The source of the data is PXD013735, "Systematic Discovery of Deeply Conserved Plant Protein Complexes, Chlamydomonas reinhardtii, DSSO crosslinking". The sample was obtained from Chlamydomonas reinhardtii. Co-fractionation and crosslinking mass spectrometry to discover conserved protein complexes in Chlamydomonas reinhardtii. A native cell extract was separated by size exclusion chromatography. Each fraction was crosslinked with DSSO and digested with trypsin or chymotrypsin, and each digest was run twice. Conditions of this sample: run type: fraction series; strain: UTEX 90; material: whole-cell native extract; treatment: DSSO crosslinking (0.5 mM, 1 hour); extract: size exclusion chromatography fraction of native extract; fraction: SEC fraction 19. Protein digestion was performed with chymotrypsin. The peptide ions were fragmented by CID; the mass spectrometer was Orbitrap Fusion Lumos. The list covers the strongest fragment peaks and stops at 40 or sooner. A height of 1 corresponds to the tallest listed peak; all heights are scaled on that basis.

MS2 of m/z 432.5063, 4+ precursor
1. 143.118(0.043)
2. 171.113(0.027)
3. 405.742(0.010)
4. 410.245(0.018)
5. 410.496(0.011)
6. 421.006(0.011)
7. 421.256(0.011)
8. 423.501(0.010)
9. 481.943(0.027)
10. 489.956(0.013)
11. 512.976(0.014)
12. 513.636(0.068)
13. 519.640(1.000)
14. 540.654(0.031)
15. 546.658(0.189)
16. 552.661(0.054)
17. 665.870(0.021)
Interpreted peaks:
143.118  a2
171.113  b2
481.943  y14+++
512.976  b15+++
519.640  y15+++
546.658  b16+++
552.661  y16+++
665.870  y13++
Proposed peptide: AVLLPKKTKGGKGEETA, 0.90
Mods: none | Molecular formula: C76H135N21O24 | Precursor error: -1.6 ppm | Intensity explained: 88% | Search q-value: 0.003 | Cleavage: one end was not made by the enzyme | Residues the ladder does not order: P5-E15